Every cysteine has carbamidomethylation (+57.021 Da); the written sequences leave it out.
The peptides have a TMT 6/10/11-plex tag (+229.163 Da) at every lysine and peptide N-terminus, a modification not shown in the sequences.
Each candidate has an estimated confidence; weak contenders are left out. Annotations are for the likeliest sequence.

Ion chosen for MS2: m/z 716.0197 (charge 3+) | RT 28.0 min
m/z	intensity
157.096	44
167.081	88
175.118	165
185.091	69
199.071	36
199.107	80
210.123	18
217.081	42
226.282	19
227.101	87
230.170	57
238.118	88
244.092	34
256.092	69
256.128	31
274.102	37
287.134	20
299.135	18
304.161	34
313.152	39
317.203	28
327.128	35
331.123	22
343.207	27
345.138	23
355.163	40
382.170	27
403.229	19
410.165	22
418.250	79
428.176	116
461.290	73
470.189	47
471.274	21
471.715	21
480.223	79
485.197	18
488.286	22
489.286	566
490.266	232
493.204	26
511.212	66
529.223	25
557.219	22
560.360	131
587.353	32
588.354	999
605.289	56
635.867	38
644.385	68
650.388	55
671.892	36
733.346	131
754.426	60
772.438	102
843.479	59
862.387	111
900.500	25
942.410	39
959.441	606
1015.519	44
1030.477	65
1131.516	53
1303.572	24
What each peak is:
175.12 y1 +R
304.16 y2 +E
403.23 y3 +V
490.27 y4 +S
605.29 y5 +D
733.35 y6 +Q
862.39 y7 +E
959.44 y8 +P
480.22 y8^2+
1030.48 y9 +A
1131.52 y10 +T
1303.57 y12 +GD
317.20 b1 +S
418.25 b2 +T
489.29 b3 +A
588.35 b4 +V
772.44 b6 +PS
843.48 b7 +A
900.50 b8 +G
1015.52 b9 +D
287.13 y2-NH3
942.41 y8-NH3
471.72 y8-NH3^2+
471.27 b3-H2O
754.43 b6-H2O
461.29 a3
560.36 a4
157.10 PS-CO internal
167.08 PS-H2O internal
185.09 PS internal
199.07 DT-H2O internal
199.11 PE-CO internal
217.08 DT internal
227.10 PE internal
238.12 PSA-H2O internal
244.09 QD internal
256.09 GDT-H2O internal
256.13 PSA internal
274.10 GDT internal
313.15 PSAG internal
331.12 QDS internal
345.14 AGDT internal
355.16 PEQ internal
428.18 PSAGD internal
470.19 PEQD internal
529.22 PSAGDT internal
557.22 PEQDS internal
230.17 whole tag
Best hit: STAVPSAGDTAPEQDSVER
Estimated confidence: high
Calculated monoisotopic mass: 2145.0389 Da | Precursor mass error: -0.7 ppm | Intensity explained: 90% | Species: Homo sapiens | Neutral mass: 2145.037 Da | Stretches of unproven order: P5-S6

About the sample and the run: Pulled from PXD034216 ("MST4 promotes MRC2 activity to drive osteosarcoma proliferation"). Source species: Homo sapiens. Sample details: strain: SaOS-2; material: osteosarcoma cells; tmt mix: MST4 overexpression and empty vector control, three replicates each. The digest was prepared with trypsin. Fragmentation was carried out by HCD, with Orbitrap Fusion as the instrument.